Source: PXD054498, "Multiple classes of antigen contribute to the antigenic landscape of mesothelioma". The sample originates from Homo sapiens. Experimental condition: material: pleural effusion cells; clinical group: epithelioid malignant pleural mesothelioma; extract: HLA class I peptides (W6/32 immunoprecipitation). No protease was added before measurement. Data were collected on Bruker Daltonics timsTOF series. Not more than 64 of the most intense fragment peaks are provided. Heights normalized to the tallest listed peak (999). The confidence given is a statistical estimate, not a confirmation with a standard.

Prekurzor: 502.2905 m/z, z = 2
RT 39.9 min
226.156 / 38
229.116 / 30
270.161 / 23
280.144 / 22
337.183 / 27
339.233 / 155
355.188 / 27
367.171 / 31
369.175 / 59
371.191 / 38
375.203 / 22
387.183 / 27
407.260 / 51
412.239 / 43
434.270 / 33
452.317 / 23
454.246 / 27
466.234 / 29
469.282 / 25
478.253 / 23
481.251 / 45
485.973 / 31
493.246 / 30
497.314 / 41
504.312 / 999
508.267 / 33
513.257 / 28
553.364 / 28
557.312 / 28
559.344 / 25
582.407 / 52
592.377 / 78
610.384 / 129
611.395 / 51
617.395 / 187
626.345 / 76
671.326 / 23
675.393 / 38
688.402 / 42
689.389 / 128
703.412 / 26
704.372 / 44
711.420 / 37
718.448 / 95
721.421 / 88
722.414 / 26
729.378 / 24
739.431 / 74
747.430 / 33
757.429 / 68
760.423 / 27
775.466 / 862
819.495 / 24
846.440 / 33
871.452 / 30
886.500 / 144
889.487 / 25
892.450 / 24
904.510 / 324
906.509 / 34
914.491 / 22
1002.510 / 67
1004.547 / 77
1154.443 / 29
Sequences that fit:
1) VEGTIPKLF	99%
Molecular formula: C48H78N10O13
Theoretical neutral mass: 1002.5750 Da
Precursor error: -8.5 ppm
Precursor neutral mass: 1002.566 Da
Order not shown by the fragments: K7-F9
Peak identities: 226.156 (internal PK), 229.116 (b2), 339.233 (internal IPK), 369.175 (b4-H2O), 387.183 (b4), 407.260 (y3), 452.317 (internal IPKL), 504.312 (y4), 617.395 (y5), 718.448 (y6), 775.466 (y7), 886.500 (y8-H2O), 904.510 (y8)